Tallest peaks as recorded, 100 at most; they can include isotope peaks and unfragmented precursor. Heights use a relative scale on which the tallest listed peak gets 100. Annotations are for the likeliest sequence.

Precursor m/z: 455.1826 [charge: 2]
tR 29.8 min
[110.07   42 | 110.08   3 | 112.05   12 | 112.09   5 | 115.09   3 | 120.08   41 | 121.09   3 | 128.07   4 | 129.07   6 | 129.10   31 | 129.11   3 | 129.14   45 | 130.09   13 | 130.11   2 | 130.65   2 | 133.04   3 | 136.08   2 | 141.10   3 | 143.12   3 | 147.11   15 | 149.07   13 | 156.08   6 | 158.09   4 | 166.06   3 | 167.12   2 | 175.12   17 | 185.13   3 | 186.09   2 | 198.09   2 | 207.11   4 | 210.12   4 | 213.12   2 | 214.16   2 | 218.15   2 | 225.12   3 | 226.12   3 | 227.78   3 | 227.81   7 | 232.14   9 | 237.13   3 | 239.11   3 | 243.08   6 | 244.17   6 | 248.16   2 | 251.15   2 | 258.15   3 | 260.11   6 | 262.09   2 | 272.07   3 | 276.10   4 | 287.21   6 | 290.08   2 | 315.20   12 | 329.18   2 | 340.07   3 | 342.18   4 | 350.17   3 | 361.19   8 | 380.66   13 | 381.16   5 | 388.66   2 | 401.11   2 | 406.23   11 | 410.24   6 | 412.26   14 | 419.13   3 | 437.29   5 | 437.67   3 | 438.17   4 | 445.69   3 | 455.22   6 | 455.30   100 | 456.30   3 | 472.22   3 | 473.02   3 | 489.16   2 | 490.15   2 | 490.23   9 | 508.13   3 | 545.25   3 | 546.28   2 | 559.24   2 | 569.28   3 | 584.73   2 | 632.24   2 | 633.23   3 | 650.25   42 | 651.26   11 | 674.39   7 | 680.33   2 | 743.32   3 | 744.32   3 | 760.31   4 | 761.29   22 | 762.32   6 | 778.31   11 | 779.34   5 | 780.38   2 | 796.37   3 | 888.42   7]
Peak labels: y1 +R at 175.12 | y2 +G at 232.14 | y3 +E at 361.19 | y4 +E at 490.23 | y5 +C[Carbamidomethyl] at 650.25 | y6 +Q at 778.31 | b2 +MQ at 260.11 | y1-NH3 at 158.09 | y4-H2O at 472.22 | y5-H2O at 632.24 | y5-NH3 at 633.23 | y6-H2O at 760.31 | y6-NH3 at 761.29 | y6-H2O^2 at 380.66 | b2-NH3 at 243.08 | int. C[Carbamidomethyl]EE-H2O at 401.11 | int. C[Carbamidomethyl]EE at 419.13 | imm(R-NH3) at 112.09 | imm(R) at 129.11 | imm(C(cam)) at 133.04 | y6-H2O^2 isotope at 381.16 | y5 isotope at 651.26
Possible identities:
1. MQC[Carbamidomethyl]EEGR - high, 99%
Modifications: carbamidomethylation on C3; Molecular formula: C33H56N12O14S2; Theoretical neutral mass: 908.3480 Da; Precursor error: +2.9 ppm; Share of listed intensity explained: 25%; Backbone bonds with an ion: 6 of 6; Protein match: Protein LLP homolog (Llph, Q9D945); Residues: 60-66; Organism: Mus musculus; Precursor neutral mass: 908.351 Da; Order taken from the database: none

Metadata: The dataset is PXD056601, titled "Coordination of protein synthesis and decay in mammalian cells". The sample analysed here came from Mus musculus. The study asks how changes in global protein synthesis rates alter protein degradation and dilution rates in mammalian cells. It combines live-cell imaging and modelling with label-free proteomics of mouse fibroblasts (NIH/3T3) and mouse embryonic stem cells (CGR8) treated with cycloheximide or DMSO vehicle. The sample was digested using trypsin. Setup: Orbitrap Exploris 480, HCD.